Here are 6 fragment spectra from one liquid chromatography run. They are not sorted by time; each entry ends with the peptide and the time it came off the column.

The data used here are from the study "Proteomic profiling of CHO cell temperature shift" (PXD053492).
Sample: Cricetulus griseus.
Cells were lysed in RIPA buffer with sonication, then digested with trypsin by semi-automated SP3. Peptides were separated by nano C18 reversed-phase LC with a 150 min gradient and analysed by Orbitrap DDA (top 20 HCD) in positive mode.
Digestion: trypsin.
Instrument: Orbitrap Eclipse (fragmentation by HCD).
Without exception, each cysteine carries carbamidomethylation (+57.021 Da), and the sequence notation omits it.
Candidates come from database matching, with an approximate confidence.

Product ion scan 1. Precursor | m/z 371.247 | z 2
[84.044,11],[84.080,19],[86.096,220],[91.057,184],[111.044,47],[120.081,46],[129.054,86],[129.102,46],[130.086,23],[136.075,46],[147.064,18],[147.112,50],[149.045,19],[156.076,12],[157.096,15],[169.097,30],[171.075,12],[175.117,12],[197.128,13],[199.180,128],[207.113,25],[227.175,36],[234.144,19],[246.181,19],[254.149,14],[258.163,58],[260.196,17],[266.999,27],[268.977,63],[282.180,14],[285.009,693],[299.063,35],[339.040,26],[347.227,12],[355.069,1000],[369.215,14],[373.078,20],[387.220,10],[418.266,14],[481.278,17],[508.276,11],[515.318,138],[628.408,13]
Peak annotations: 147.112 -> y1 +K | 234.144 -> y2 +S | 347.227 -> y3 +I | 418.266 -> y4 +A | 515.318 -> y5 +P | 258.163 -> y5++ | 628.408 -> y6 +I | 227.175 -> b2 +LI | 129.102 -> y1-H2O | 130.086 -> y1-NH3 | 199.180 -> a2 | 282.180 -> internal-IPA | 369.215 -> internal-PAIS | 84.080 -> K-NH3 immonium | 86.096 -> L/I immonium
First choice: LIPAISK
Probability: 95%
RT (min): 50.7

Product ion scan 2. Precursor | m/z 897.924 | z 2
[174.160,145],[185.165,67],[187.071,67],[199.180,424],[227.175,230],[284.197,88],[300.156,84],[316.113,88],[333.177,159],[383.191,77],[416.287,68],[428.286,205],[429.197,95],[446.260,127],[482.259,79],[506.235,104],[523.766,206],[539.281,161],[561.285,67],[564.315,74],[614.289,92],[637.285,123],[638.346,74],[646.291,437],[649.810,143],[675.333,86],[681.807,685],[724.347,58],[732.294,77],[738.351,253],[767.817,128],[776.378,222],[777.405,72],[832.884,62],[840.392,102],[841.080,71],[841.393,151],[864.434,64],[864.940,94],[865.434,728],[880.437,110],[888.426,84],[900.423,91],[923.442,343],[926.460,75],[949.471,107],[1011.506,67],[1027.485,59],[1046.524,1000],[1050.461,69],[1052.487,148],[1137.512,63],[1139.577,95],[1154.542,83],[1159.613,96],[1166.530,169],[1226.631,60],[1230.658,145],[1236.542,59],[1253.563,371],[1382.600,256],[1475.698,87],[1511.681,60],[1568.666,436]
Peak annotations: 333.177 -> y3 +GEK | 446.260 -> y4 +L | 561.285 -> y5 +D | 675.333 -> y6 +N | 776.378 -> y7 +T | 923.442 -> y8 +F | 1052.487 -> y9 +E | 1166.530 -> y10 +N | 1253.563 -> y11 +S | 1382.600 -> y12 +E | 1568.666 -> y14 +GE | 227.175 -> b2 +IL | 284.197 -> b3 +G | 1236.542 -> y11-NH3 | 199.180 -> a2 | 300.156 -> internal-LGE | 316.113 -> internal-GEE | 429.197 -> internal-LGEE
First choice: ILGEESNEFTNDLGEK
Probability: 99%
RT (min): 79.2

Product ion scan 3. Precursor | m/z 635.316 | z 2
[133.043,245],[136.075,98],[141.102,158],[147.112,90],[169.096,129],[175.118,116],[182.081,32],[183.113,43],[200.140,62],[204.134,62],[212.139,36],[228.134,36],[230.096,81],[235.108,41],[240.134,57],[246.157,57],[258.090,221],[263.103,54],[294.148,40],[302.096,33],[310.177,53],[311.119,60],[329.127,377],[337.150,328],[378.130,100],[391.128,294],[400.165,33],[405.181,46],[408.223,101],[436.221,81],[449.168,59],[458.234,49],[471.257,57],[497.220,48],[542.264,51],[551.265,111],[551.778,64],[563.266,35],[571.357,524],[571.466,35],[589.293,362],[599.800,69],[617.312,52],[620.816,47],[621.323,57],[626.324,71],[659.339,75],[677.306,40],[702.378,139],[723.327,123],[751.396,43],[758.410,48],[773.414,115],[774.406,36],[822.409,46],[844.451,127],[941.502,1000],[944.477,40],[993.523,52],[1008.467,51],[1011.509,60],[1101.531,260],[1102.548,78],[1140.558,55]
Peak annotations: 175.118 -> y1 +R | 589.293 -> y5 | 702.378 -> y6 +I | 773.414 -> y7 +A | 844.451 -> y8 +A | 941.502 -> y9 +P | 471.257 -> y9++ | 1101.531 -> y10 +C | 551.265 -> y10++ | 599.800 -> y11++ +P | 169.096 -> b2 +AP | 329.127 -> b3 +C | 497.220 -> b5 +PA | 542.264 -> y10-H2O++ | 311.119 -> b3-H2O | 141.102 -> a2 | 230.096 -> internal-PC-CO | 240.134 -> internal-PAA | 258.090 -> internal-PC | 400.165 -> internal-CPAA | 133.043 -> C(cam) immonium
First choice: APCPAAIPSTER
Probability: 99%
RT (min): 46.0

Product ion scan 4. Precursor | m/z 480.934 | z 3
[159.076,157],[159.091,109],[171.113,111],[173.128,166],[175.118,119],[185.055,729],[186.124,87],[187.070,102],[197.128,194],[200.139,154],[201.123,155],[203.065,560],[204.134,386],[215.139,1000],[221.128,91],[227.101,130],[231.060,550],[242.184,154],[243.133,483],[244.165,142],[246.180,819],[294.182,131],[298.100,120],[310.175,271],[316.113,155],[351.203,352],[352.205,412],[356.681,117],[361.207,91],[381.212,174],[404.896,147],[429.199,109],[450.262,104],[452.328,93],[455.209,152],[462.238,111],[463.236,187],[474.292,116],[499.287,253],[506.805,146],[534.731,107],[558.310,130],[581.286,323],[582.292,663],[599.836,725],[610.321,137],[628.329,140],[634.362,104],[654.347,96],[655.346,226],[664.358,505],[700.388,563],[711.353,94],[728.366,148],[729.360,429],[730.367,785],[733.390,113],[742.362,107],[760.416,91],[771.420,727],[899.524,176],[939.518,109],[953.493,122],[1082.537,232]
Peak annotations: 246.180 -> y2 +VK | 361.207 -> y3 +D | 474.292 -> y4 +L | 700.388 -> y6 +PE | 771.420 -> y7 +A | 899.524 -> y8 +K | 450.262 -> y8++ | 506.805 -> y9++ +L | 599.836 -> y11++ +GE | 664.358 -> y12++ +E | 243.133 -> b2 +LE | 429.199 -> b4 +GE | 655.346 -> y12-H2O++ | 215.139 -> a2 | 298.100 -> internal-EGE-H2O | 316.113 -> internal-EGE | 455.209 -> internal-PELD
First choice: LEGELKAPELDVK
Probability: 99%
RT (min): 65.4

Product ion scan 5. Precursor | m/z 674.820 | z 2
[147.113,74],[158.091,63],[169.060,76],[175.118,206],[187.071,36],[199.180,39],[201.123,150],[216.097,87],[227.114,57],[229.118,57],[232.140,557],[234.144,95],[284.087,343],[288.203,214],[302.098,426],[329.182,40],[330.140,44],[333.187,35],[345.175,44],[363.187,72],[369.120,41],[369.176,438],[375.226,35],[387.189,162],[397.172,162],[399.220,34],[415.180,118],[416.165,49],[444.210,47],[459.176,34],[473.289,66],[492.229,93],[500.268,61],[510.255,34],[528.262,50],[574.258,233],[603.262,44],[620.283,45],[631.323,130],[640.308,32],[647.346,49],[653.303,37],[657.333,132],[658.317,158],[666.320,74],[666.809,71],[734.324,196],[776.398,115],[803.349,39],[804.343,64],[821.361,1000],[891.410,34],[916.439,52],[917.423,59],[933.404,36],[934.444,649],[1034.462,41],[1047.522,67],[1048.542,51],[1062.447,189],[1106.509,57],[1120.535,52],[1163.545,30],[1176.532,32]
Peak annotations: 147.113 -> y1 +K | 234.144 -> y2 +S | 363.187 -> y3 +E | 492.229 -> y4 +E | 620.283 -> y5 +Q | 734.324 -> y6 +N | 821.361 -> y7 +S | 934.444 -> y8 +L | 1047.522 -> y9 +I | 187.071 -> b2 +EG | 302.098 -> b3 +D | 415.180 -> b4 +I | 528.262 -> b5 +L | 345.175 -> y3-H2O | 603.262 -> y5-NH3 | 803.349 -> y7-H2O | 804.343 -> y7-NH3 | 916.439 -> y8-H2O | 917.423 -> y8-NH3 | 169.060 -> b2-H2O | 284.087 -> b3-H2O | 397.172 -> b4-H2O | 510.255 -> b5-H2O | 500.268 -> a5 | 201.123 -> internal-LS | 229.118 -> internal-DI | 330.140 -> internal-SNQ | 399.220 -> internal-GDIL
First choice: EGDILSNQEESK
Probability: 90%
RT (min): 41.5

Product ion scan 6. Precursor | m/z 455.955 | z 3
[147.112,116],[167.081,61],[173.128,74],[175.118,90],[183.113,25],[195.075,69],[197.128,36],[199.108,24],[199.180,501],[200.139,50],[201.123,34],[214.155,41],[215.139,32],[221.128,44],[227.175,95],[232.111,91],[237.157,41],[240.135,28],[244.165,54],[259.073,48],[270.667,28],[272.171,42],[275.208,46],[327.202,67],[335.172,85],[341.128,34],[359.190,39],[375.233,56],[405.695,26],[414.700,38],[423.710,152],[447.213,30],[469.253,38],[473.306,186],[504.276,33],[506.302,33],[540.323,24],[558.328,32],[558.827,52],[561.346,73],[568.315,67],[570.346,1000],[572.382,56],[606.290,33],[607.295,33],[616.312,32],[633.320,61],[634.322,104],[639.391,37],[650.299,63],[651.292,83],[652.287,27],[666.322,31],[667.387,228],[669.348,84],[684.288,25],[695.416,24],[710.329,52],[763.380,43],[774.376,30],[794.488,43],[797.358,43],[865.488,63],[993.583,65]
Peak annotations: 147.112 -> y1 +K | 275.208 -> y2 +K | 473.306 -> y4 +PT | 237.157 -> y4++ | 570.346 -> y10++ | 227.175 -> b2 +LI | 695.416 -> b6 | 794.488 -> b7 +V | 561.346 -> y10-H2O++ | 199.180 -> a2 | 173.128 -> internal-TV-CO | 183.113 -> internal-TV-H2O | 197.128 -> internal-VP | 199.108 -> internal-PT | 201.123 -> internal-TV | 327.202 -> internal-PTK | 469.253 -> internal-PRNT | 568.315 -> internal-PRNTV | 667.387 -> internal-PRNTVV
First choice: LIPRNTVVPTKK
Probability: 99%
RT (min): 32.3